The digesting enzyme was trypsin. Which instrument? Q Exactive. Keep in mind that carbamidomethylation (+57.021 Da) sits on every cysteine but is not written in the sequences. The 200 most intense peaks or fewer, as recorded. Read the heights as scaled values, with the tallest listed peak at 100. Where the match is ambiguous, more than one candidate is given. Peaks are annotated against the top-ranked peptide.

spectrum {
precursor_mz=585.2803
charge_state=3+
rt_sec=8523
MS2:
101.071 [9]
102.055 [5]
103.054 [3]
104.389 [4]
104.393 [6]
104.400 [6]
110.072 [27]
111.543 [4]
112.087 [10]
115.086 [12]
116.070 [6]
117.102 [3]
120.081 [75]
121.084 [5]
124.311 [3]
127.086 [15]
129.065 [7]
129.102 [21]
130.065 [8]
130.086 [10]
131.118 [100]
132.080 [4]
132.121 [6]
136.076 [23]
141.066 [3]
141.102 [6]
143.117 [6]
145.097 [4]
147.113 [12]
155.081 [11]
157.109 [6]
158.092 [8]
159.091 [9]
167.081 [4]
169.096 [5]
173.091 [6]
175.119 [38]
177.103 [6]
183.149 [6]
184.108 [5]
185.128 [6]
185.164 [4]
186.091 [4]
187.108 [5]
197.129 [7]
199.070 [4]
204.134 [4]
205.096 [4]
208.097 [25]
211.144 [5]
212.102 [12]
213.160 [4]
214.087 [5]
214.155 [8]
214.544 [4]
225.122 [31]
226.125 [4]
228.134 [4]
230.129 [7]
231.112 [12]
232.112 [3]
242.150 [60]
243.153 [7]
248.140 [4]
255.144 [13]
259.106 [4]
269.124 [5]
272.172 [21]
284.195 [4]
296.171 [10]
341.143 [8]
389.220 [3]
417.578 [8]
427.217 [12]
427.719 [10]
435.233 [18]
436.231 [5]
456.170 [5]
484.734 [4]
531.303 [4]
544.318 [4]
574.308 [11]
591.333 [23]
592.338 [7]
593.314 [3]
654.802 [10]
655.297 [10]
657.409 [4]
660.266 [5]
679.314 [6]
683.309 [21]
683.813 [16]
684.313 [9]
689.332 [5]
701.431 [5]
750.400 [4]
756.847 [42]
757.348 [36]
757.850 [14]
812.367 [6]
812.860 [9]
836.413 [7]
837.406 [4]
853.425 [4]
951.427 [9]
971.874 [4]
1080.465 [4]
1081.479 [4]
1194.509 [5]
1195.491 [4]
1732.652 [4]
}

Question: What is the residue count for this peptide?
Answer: 14 residues.

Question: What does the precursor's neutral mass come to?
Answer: M = (m/z − 1.00728) × 3 = 1752.819 Da.

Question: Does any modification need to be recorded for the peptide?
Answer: Nope.

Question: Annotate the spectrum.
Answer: 175.119 (y1) | 272.172 (y2) | 435.233 (y3) | 591.333 (y4) | 296.171 (y4^2+) | 853.425 (y6) | 427.217 (y6^2+) | 484.734 (y7^2+) | 654.802 (y10^2+) | 683.309 (y11^2+) | 756.847 (y12^2+) | 242.150 (b2) | 389.220 (b3) | 157.109 (y1-H2O) | 158.092 (y1-NH3) | 255.144 (y2-NH3) | 574.308 (y4-NH3) | 689.332 (y5-NH3) | 836.413 (y6-NH3) | 951.427 (y7-NH3) | 1080.465 (y8-NH3) | 1194.509 (y9-NH3) | 812.367 (y13-NH3^2+) | 225.122 (b2-NH3) | 214.155 (a2) | 127.086 (int GP-CO) | 155.081 (int GP) | 177.103 (int FG-CO) | 184.108 (int PN-CO) | 205.096 (int FG) | 212.102 (int PN) | 269.124 (int GPN) | 341.143 (int PNE) | 456.170 (int PNED) | 101.071 (imm Q) | 102.055 (imm E) | 112.087 (imm R-NH3) | 120.081 (imm F) | 136.076 (imm Y) | 121.084 (imm F isotope) | 226.125 (b2-NH3 isotope) | 243.153 (b2 isotope) | 427.719 (y6^2+ isotope) | 592.338 (y4 isotope) | 683.813 (y11^2+ isotope) | 684.313 (y11^2+ 2nd isotope) | 757.348 (y12^2+ isotope) | 757.850 (y12^2+ 2nd isotope)

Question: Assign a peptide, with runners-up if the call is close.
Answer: {"LQFGPNEDFDRYPR": "99%"}

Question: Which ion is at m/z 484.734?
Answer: Peak at m/z 484.734, assigned y7^2+: the last 7 residues (DFDRYPR), charge 2+.

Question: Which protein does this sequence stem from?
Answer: Pantothenate synthetase (panC, Q7WF42), residues 56 to 69.

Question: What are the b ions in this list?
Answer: b2 and b3.

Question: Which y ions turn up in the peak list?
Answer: y1, y2, y3, y4, y6, y7, y10, y11 and y12.